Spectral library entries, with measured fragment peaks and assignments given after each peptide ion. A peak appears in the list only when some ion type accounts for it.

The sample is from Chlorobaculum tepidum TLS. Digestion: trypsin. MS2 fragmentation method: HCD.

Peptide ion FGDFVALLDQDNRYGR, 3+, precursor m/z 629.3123
185.128 / 12 int AL
205.097 / 19 b2
247.144 / 9 int FV
320.124 / 65 b3
333.177 / 20 y5++
454.720 / 42 y7++
625.316 / 20 y10++
660.836 / 100 y11++
710.370 / 42 y12++
783.903 / 27 y13++
841.420 / 28 y14++
869.928 / 45 y15++
1006.438 / 13 y8-NH3
1119.516 / 11 y9-NH3
Match confidence: very high, 99%